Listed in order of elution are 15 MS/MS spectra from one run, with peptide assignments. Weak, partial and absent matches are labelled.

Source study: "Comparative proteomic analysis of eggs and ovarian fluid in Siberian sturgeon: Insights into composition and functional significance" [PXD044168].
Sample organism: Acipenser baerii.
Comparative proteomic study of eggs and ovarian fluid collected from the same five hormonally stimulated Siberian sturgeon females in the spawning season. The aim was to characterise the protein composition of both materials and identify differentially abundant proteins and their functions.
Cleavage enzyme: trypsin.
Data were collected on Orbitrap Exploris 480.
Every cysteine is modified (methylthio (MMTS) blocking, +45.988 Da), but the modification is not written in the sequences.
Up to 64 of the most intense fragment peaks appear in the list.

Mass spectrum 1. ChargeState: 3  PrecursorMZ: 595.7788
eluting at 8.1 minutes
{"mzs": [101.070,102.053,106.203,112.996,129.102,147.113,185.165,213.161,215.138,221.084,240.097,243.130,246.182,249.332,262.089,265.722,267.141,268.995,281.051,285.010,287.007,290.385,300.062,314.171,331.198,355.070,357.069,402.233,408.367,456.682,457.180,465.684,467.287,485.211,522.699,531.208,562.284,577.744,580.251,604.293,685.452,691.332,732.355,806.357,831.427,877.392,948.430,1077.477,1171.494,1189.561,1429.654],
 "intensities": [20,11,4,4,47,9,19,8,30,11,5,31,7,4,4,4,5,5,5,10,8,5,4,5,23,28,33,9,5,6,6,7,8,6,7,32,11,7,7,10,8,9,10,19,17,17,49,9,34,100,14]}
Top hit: no peptide assigned

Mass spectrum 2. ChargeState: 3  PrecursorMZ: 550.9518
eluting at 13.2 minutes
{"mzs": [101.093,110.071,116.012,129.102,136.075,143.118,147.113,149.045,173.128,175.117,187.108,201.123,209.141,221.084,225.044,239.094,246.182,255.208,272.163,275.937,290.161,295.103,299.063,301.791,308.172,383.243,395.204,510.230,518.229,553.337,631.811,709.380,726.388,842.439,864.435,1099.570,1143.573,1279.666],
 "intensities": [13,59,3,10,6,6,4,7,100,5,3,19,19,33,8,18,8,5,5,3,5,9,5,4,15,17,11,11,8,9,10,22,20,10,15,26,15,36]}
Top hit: TVAVHSDVDSSAVHVK (highly likely, 95%)
PTMs: none | Precursor error: -2.3 ppm
Marked peaks: 147.113 y1 | 246.182 y2 | 383.243 y3 | 553.337 y5 | 842.439 y8 | 1143.573 y11 | 201.123 b2 | 272.163 b3 | 129.102 y1-H2O | 631.811 y12-H2O 2+ | 173.128 a2 | 308.172 AVH internal | 395.204 AVHS internal | 110.071 Imm-H

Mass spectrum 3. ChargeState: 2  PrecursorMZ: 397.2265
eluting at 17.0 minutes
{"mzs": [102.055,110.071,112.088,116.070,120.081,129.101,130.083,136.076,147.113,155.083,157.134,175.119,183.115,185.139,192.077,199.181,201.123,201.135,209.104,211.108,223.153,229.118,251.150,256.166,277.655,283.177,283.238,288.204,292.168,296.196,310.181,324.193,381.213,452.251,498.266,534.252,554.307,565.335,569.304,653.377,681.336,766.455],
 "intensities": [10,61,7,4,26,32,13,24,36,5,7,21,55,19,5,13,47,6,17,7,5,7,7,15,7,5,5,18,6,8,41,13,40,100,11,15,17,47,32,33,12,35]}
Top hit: EVIAAYK (highly likely, 95%)
PTMs: none | Precursor error: +0.4 ppm
Marked peaks: 147.113 y1 | 381.213 y3 | 452.251 y4 | 565.335 y5 | 229.118 b2 | 129.101 y1-H2O | 292.168 y2-H2O | 211.108 b2-H2O | 324.193 b3-H2O | 102.055 a1 | 201.123 a2 | 256.166 IAA internal | 136.076 Imm-Y

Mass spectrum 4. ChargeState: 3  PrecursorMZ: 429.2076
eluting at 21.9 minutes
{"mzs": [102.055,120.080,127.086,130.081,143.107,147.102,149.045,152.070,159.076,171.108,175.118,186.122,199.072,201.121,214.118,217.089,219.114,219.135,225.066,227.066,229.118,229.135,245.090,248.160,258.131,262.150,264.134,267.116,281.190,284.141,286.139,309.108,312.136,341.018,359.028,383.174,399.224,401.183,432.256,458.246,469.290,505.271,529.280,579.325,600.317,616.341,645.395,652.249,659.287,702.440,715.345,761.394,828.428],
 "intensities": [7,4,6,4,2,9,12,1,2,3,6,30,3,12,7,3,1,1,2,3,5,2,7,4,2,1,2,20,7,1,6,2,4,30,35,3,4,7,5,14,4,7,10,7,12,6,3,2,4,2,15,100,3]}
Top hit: none found

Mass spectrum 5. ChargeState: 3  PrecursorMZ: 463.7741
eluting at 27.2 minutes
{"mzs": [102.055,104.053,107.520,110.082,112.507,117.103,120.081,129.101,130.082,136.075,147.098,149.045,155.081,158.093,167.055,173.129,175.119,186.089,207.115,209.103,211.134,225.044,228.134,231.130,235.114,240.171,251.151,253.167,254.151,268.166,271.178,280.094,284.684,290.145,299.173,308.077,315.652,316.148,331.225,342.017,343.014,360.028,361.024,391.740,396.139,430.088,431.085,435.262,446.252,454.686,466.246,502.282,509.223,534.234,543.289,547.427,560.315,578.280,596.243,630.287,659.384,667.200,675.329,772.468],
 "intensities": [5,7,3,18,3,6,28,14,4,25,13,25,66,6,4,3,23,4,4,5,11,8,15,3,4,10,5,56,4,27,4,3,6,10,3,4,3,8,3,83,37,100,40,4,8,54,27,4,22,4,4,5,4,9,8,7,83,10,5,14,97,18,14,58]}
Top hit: no confident match

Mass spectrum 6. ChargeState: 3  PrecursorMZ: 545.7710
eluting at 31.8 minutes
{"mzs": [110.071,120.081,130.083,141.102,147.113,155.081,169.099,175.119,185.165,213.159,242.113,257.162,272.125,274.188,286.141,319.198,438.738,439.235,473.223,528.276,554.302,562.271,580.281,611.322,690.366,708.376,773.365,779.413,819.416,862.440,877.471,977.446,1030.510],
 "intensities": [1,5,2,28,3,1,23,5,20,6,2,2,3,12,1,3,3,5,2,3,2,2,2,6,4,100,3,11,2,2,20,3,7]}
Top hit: unidentified

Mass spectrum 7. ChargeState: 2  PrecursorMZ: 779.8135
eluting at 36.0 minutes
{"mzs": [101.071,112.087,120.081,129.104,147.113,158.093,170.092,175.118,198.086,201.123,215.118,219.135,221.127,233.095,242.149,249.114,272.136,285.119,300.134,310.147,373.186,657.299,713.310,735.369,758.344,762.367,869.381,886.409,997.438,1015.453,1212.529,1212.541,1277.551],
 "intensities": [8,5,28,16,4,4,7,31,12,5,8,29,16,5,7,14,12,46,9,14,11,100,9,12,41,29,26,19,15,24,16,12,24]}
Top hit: no peptide assigned

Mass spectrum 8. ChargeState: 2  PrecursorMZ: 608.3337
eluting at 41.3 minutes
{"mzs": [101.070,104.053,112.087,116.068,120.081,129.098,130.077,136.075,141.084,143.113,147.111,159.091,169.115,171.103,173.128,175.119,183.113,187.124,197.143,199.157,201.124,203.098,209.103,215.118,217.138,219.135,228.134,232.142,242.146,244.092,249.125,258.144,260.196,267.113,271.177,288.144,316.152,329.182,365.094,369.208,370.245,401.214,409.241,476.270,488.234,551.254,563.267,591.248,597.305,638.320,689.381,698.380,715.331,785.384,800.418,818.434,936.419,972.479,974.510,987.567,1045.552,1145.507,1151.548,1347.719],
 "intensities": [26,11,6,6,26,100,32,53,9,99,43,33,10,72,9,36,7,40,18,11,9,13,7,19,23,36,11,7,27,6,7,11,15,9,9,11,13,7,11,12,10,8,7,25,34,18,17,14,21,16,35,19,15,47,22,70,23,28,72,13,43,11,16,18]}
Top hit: GLAGVENVTDLK (highly likely, 90%)
PTMs: none | Precursor error: +1.8 ppm
Marked peaks: 147.111 y1 | 260.196 y2 | 476.270 y4 | 689.381 y6 | 818.434 y7 | 974.510 y9 | 1045.552 y10 | 242.146 b3 | 800.418 y7-H2O | 228.134 AGV internal

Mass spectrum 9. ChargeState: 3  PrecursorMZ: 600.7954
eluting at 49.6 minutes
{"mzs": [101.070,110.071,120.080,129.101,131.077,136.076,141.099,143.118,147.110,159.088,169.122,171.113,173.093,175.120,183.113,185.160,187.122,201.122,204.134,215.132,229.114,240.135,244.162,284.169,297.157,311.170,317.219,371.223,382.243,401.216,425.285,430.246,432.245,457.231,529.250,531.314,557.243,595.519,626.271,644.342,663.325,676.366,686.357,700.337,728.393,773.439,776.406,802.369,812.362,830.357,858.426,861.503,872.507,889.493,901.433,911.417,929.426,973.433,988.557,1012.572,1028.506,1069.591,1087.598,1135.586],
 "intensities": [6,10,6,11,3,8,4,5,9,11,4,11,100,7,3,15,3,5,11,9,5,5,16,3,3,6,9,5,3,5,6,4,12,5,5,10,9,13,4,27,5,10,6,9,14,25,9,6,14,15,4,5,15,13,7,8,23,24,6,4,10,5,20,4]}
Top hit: no peptide assigned
Several fragments fit a peptide of similar m/z: LGGTVELVDIGK, 2+, precursor 600.85. Ions: 171.113 b2 | 204.134 y2 | 317.219 y3 | 432.245 y4 | 531.314 y5 | 773.439 y7 | 872.507 y8 | 1087.598 y11

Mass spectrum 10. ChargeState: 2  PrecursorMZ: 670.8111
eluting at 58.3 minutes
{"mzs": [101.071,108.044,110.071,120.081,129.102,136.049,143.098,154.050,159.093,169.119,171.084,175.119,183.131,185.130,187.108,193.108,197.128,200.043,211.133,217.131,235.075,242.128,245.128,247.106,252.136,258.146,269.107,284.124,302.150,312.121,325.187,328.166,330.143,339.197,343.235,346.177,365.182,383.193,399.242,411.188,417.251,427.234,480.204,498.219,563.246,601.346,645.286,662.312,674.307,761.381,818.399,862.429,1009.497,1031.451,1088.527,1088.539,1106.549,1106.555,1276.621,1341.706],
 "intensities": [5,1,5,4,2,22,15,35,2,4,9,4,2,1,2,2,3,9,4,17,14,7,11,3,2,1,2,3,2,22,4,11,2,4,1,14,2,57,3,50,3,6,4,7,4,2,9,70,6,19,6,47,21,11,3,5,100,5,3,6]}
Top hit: SM(+15.99)PFTVPLQCR (almost certain, 98%)
PTMs: oxidation on M2 | Precursor error: -0.8 ppm
Marked peaks: 175.119 y1 | 662.312 y5 | 761.381 y6 | 862.429 y7 | 1009.497 y8 | 1106.549 y9 | 235.075 b2 | 645.286 y5-NH3 | 1088.539 y9-H2O | 197.128 VP internal | 245.128 PF internal | 328.166 PFT-H2O internal | 346.177 PFT internal | 101.071 Imm-Q | 120.081 Imm-F

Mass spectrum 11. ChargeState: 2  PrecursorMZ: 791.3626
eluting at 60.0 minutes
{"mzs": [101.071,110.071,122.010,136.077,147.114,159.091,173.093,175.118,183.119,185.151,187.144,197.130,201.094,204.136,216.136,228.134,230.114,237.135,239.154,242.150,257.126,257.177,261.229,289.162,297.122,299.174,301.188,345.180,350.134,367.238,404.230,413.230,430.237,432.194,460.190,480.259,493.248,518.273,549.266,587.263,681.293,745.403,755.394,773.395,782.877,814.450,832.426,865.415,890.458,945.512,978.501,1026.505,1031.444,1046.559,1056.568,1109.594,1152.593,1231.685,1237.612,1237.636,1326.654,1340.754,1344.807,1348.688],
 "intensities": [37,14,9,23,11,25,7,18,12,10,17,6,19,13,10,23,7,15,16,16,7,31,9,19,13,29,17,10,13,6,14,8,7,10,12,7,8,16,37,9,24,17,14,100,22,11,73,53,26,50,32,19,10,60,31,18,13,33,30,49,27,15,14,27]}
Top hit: EACWTISNITAGNR (highly likely, 90%)
PTMs: only the fixed ones | Precursor error: +2.0 ppm
Marked peaks: 175.118 y1 | 289.162 y2 | 518.273 y5 | 832.426 y8 | 945.512 y9 | 1046.559 y10 | 173.093 a2 | 230.114 TAG internal | 159.091 Imm-W

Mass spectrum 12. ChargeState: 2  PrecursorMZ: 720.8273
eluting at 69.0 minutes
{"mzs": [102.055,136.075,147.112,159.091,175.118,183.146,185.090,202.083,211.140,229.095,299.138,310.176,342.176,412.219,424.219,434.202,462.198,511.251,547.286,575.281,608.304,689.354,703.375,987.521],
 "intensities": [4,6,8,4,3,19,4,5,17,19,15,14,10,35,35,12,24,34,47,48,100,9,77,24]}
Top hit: no reliable match

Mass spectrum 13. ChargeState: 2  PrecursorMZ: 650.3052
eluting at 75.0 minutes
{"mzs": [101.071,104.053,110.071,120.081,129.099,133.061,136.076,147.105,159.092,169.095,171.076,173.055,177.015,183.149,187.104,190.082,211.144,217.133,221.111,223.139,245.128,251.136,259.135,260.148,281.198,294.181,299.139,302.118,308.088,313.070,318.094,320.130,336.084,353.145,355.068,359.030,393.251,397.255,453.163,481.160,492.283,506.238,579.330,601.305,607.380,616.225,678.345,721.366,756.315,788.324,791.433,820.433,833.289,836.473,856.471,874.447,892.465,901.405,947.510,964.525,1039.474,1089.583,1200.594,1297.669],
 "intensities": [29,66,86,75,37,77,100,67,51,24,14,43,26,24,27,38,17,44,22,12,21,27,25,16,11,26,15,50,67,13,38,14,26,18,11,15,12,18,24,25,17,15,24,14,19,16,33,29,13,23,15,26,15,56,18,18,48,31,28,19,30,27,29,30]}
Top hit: CWQGSIWVFK (highly likely, 85%)
PTMs: only the fixed ones | Precursor error: +1.4 ppm
Marked peaks: 294.181 y2 | 393.251 y3 | 579.330 y4 | 836.473 y7 | 964.525 y8 | 336.084 b2 | 308.088 a2 | 101.071 Imm-Q | 120.081 Imm-F | 159.092 Imm-W

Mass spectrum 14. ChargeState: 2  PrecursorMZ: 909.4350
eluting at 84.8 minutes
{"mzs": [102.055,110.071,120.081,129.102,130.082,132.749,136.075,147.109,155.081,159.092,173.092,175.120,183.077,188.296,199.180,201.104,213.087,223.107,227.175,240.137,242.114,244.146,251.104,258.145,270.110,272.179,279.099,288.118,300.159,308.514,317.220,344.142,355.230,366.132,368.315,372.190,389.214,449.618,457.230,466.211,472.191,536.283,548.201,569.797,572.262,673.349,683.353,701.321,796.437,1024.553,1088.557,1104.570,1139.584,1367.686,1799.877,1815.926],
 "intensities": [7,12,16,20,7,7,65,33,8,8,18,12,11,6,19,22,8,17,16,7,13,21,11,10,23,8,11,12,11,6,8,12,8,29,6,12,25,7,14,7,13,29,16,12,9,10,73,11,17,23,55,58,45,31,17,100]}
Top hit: EASYDLDDLIFFNQK (almost certain, 99%)
PTMs: none | Precursor error: +1.9 ppm
Marked peaks: 389.214 y3 | 536.283 y4 | 683.353 y5 | 796.437 y6 | 1024.553 y8 | 1139.584 y9 | 1367.686 y11 | 288.118 b3 | 129.102 y1-H2O | 258.145 y2-NH3 | 372.190 y3-NH3 | 183.077 b2-H2O | 270.110 b3-H2O | 548.201 b5-H2O | 102.055 a1 | 173.092 a2 | 366.132 SYD internal | 457.230 LDDL internal | 120.081 Imm-F | 136.075 Imm-Y

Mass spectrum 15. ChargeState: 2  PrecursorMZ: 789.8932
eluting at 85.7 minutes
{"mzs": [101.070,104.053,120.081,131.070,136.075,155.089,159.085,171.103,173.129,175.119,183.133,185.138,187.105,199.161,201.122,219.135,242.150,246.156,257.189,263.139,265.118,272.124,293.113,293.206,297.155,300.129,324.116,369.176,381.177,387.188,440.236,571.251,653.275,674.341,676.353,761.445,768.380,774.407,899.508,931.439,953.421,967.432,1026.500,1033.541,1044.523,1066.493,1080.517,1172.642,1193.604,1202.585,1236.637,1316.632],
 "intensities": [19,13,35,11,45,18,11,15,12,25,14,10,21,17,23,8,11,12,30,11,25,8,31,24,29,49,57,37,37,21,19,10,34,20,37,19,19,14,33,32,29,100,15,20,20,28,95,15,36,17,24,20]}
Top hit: not identified